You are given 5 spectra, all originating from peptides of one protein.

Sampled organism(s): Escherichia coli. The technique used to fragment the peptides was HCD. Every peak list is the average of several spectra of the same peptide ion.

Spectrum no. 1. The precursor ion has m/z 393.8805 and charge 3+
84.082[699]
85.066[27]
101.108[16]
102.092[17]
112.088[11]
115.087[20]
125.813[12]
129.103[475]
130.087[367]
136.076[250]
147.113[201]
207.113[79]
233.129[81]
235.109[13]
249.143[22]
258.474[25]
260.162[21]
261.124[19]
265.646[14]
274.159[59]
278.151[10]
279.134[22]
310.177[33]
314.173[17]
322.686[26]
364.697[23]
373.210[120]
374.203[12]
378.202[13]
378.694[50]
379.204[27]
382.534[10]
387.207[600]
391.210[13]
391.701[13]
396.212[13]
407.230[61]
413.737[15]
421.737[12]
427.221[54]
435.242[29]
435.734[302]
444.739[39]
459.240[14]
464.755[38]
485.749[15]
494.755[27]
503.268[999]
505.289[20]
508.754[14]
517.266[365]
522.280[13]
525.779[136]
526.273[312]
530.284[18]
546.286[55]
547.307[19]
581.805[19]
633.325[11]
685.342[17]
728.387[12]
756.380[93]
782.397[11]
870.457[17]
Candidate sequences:
  AYRRPEPYK (prob. 99%)
Explained peaks:
ion	m/z
imm. K-NH3	84.082
imm. K	101.108
imm. R-NH3	112.088
y(1)-H2O	129.103
y(1)-NH3	130.087
imm. Y	136.076
y(1)	147.113
a(2)	207.113
internal PY-CO	233.129
b(2)	235.109
internal PY	261.124
b(4)-NH3²⁺	265.646
b(4)²⁺	274.159
y(2)	310.177
b(5)-NH3²⁺	314.173
b(5)²⁺	322.686
b(6)-H2O²⁺	378.202
b(6)-NH3²⁺	378.694
b(6)²⁺	387.207
b(3)	391.210
y(3)	407.230
b(7)-NH3²⁺	427.221
b(7)²⁺	435.734
y(7)-NH3²⁺	464.755
b(8)-NH3²⁺	508.754
b(8)²⁺	517.266
b(4)-NH3	530.284
y(8)-NH3²⁺	546.286
b(4)	547.307
y(5)	633.325
b(6)-NH3	756.380
b(7)	870.457

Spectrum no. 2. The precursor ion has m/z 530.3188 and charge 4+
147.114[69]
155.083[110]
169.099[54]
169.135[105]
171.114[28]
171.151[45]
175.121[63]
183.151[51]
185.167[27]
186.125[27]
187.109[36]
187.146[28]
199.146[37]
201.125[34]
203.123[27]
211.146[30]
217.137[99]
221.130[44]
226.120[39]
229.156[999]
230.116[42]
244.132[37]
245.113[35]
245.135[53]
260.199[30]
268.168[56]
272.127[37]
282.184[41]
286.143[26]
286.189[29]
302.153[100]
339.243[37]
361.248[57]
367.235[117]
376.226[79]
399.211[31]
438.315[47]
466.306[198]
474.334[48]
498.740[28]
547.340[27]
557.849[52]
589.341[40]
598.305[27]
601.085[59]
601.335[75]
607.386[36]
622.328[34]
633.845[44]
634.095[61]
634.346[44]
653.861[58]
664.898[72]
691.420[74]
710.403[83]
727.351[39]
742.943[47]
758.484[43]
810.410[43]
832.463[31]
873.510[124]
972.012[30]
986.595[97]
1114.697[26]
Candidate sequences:
  APVVVPAGVDVKIN[Deamidated]GQVITIK (prob. 99%)
Explained peaks:
ion	m/z
y(1)	147.114
b(2)	169.099
internal VV-CO	171.151
internal VV	199.146
internal PAG	226.120
y(4)-NH3²⁺	229.156
y(2)	260.199
b(3)	268.168
internal GVD	272.127
internal IN[Deamidated]G	286.143
a(4)	339.243
y(3)	361.248
b(4)	367.235
a(5)	438.315
b(5)	466.306
y(4)	474.334
y(10)²⁺	557.849
y(11)²⁺	607.386
y(12)²⁺	664.898
b(8)	691.420
y(14)²⁺	742.943
y(7)	758.484
y(8)	873.510
y(9)	986.595
y(10)	1114.697

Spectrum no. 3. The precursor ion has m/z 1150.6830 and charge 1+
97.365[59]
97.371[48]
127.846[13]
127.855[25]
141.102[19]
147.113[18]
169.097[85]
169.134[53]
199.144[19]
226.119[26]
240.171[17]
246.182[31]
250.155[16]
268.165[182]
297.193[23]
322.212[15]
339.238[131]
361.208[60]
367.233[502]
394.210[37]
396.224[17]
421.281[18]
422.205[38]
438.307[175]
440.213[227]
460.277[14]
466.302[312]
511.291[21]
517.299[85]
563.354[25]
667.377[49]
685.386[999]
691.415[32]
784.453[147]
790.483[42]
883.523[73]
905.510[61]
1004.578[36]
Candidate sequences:
  APVVVPAGVDVK (prob. 99%)
Explained peaks:
ion	m/z
a(2)	141.102
y(1)	147.113
b(2)	169.097
internal VV	199.144
internal PAG	226.119
a(3)	240.171
y(2)	246.182
b(3)	268.165
a(4)	339.238
y(3)	361.208
b(4)	367.233
a(5)	438.307
internal PAGVD	440.213
y(4)	460.277
b(5)	466.302
y(5)	517.299
b(6)	563.354
y(7)-H2O	667.377
y(7)	685.386
b(8)	691.415
y(8)	784.453
b(9)	790.483
y(9)	883.523
b(10)	905.510
b(11)	1004.578

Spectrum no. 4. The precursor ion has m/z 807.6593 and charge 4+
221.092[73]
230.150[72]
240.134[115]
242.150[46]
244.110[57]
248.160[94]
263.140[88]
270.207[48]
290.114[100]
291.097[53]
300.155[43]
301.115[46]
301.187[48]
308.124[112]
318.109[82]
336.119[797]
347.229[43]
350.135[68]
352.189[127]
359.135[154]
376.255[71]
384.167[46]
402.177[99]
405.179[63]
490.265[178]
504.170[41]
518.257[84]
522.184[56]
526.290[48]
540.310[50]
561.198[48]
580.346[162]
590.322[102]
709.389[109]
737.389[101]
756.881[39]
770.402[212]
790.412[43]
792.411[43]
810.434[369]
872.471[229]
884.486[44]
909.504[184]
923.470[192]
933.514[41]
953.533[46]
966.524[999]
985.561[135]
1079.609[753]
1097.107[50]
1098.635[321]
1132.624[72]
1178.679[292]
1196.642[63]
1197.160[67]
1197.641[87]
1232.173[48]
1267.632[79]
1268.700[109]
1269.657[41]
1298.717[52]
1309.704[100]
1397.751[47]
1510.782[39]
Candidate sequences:
  DGYADGWAQAGTARALLNSMVIGVTEGFTKK (prob. 99%)
Explained peaks:
ion	m/z
internal GY	221.092
internal TK	230.150
internal GW	244.110
a(3)	308.124
b(3)-H2O	318.109
b(3)	336.119
internal YAD	350.135
internal DGW	359.135
y(3)	376.255
b(5)-H2O	504.170
b(5)	522.184
y(10)²⁺	540.310
b(6)-H2O	561.198
y(5)	580.346
y(6)	709.389
y(7)	810.434
y(8)	909.504
y(9)	966.524
y(10)	1079.609
y(21)²⁺	1097.107
y(22)²⁺	1132.624
y(11)	1178.679
y(24)²⁺	1232.173
y(14)	1510.782

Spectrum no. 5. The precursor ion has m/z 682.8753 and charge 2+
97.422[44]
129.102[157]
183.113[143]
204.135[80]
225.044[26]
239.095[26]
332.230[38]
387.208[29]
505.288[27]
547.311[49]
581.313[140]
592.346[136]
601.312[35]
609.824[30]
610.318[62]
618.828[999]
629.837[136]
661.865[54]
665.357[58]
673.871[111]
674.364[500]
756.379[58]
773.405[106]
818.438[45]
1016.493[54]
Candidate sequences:
  AYRRPEPYKGK (prob. 99%)
Explained peaks:
ion	m/z
y(1)-H2O	129.102
y(2)	204.135
y(3)	332.230
b(6)²⁺	387.208
b(4)	547.311
b(9)²⁺	581.313
y(5)	592.346
b(10)-NH3²⁺	601.312
b(10)²⁺	609.824
prec-H2O²⁺	673.871
prec-NH3²⁺	674.364
b(6)-NH3	756.379
b(6)	773.405
y(7)	818.438
b(8)-NH3	1016.493

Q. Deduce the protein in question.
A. Large ribosomal subunit protein uL6 (rplF, P0AG55).

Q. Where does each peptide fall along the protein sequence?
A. APVVVPAGVDVK (7-18), APVVVPAGVDVKINGQVITIK (7-27), DGYADGWAQAGTARALLNSMVIGVTEGFTKK (56-86), AYRRPEPYK (150-158), AYRRPEPYKGK (150-160).

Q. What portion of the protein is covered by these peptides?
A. 63 of 177 residues (36%).